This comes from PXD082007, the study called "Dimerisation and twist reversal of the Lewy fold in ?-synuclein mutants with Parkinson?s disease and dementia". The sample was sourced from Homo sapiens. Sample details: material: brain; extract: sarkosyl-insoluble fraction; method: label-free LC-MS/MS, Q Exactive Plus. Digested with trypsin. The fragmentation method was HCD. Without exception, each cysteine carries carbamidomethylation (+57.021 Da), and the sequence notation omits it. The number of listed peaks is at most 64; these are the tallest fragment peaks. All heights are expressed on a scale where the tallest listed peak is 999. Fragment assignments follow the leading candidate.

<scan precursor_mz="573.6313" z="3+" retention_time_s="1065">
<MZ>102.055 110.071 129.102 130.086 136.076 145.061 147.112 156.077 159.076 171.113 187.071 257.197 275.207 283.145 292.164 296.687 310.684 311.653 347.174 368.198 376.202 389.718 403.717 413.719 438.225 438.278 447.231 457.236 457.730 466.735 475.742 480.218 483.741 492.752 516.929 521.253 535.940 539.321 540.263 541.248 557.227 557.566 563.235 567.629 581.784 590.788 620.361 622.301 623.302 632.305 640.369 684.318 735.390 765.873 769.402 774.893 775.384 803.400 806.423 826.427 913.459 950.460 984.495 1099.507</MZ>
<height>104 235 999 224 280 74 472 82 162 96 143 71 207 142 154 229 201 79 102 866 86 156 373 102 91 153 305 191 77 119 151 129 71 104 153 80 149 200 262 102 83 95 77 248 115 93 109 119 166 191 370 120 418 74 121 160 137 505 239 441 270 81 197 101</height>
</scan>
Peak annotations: {"Imm-E": 102.06, "Imm-H": 110.07, "y1-H2O": 129.10, "y1-NH3": 130.09, "Imm-Y": 136.08, "int. SG": 145.06, "y1": 147.11, "int. AS": 159.08, "b2": 171.11, "int. DA": 187.07, "y2-H2O": 257.20, "y2": 275.21, "int. YK": 292.16, "b6^2": 310.68, "b7^2": 368.20, "y6-H2O^2": 376.20, "b8^2": 403.72, "y7^2": 413.72, "b9-H2O^2": 438.23, "b9^2": 447.23, "y8^2": 457.24, "b10-H2O^2": 466.74, "b10^2": 475.74, "y9-H2O^2": 483.74, "y9^2": 492.75, "y14^3": 516.93, "y15^3": 535.94, "y4": 539.32, "b11^2": 540.26, "precursor-H2O^3": 567.63, "b12-H2O^2": 581.78, "b12^2": 590.79, "b6": 620.36, "b13-H2O^2": 632.31, "y5": 640.37, "b7": 735.39, "y6": 769.40, "y14^2": 774.89, "y15^2": 803.40, "b8": 806.42, "y7": 826.43, "y8": 913.46, "y9": 984.50}
Assignment: LGHRGVDASGETTYKK 99%
Mods: none; Molecular formula: C73H119N23O25; Calculated mass: 1717.8747 Da; Error: -1.6 ppm; Explained intensity: 81%; Cleavages seen: 11 of 15; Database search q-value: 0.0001; Species: Homo sapiens; Residues whose order the peaks leave open: H3-V6, T13-Y14